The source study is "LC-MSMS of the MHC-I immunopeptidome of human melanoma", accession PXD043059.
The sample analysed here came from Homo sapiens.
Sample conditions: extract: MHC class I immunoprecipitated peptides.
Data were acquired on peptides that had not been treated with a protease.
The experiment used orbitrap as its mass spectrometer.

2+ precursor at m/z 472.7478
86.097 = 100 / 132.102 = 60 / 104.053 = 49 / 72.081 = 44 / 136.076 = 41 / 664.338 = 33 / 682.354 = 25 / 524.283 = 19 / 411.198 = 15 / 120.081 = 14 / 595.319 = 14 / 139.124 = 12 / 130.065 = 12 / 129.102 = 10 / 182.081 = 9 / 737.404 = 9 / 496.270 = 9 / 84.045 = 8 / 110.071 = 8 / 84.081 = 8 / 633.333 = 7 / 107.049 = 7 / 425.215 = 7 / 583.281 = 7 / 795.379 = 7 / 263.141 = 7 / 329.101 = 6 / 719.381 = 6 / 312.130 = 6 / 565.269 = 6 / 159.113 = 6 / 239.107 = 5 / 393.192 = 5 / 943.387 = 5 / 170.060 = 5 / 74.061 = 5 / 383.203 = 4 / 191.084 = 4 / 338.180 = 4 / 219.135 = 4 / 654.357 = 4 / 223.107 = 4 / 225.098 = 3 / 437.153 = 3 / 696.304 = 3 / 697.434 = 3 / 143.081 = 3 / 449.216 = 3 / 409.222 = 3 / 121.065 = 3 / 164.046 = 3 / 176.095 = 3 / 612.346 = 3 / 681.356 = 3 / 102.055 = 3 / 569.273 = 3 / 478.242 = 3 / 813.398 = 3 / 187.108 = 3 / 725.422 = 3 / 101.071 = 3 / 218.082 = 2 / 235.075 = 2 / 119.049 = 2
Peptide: VSSHIASML
Chance of being right: 0.90
Other possibilities: TVHSGSLML - 0.05
Different peptides fit this precursor.
Modified residues: none; Calculated mass: 943.4797 Da; Error: +1.4 ppm; Precursor neutral mass: 943.481 Da; Stretches of unproven order: V1-S2, S3-H4
Peak annotations (best match):
72.081	imm(V)
86.097	imm(L/I)
104.053	imm(M)
110.071	imm(H)
132.102	y1+
159.113	a2+
187.108	b2+
225.098	int(SH)
263.141	y2+
312.130	int(SSH)
338.180	int(SHI)
383.203	a4+
393.192	b4-H2O+
409.222	int(SHIA)
411.198	b4+
425.215	int(SSHI)
524.283	b5+
595.319	b6+
654.357	a7+
664.338	b7-H2O+
682.354	b7+
795.379	b8-H2O+
813.398	b8+